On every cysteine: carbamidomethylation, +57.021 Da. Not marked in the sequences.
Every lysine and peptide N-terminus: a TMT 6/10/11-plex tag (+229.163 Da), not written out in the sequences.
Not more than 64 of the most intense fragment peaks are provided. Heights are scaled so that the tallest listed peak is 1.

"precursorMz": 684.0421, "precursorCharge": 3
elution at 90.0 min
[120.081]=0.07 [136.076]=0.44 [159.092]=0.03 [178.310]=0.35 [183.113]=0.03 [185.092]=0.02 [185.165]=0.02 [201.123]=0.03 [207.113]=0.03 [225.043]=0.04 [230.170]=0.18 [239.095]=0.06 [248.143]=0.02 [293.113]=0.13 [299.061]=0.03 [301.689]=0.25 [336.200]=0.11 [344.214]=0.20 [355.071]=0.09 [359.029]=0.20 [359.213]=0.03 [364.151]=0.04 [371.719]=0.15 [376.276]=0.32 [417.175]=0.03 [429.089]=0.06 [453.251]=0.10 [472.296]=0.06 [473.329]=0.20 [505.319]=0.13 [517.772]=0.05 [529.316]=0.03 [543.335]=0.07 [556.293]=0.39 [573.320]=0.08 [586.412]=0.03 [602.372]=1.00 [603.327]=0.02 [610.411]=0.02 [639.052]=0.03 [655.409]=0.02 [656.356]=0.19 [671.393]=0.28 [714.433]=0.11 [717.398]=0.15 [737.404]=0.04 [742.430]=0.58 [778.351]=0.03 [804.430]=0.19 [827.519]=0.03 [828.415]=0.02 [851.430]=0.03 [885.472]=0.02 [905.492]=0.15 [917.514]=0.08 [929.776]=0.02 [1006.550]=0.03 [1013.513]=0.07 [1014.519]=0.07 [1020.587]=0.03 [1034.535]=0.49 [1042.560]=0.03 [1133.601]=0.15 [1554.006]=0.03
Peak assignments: 376.276 y1+, 505.319 y2+, 602.372 y3+, 301.689 y3++, 717.398 y4+, 804.430 y5+, 917.514 y6+, 573.320 y8++, 359.213 b1+, 472.296 b2+, 543.335 b3+, 671.393 b4+, 742.430 b5+, 905.492 b6+, 1034.535 b7+, 1133.601 b8+, 714.433 a5+, 183.113 internal-LS-H2O, 201.123 internal-LS, 293.113 internal-YE, 364.151 internal-AYE, 136.076 imm. Y, 230.170 intact tag
Proposed peptide: ELAQAYEVLSDPEK - almost certain
PTMs: only the fixed ones
Chemical formula: C86[13C]8H150N18[15N]2O30
Monoisotopic mass: 2049.1036 Da
Error: +0.4 ppm
Bond coverage: 13 of 13
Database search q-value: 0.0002
Neutral mass: 2049.104 Da
Order not fixed by the main ion series: none

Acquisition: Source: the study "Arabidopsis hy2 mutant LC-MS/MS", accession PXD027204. Species of origin: Arabidopsis thaliana. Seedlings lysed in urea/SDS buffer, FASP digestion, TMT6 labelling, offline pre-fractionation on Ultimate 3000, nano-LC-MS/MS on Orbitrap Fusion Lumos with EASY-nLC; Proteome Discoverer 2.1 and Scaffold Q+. Conditions of this sample: strain: Col-4; material: seedlings; genotype: wild type; medium: half-strength Murashige and Skoog, 1% sucrose, agar; fraction: 5. Proteins were cut into peptides with trypsin. Peptides were fragmented with HCD and the spectra were recorded on Orbitrap Fusion Lumos.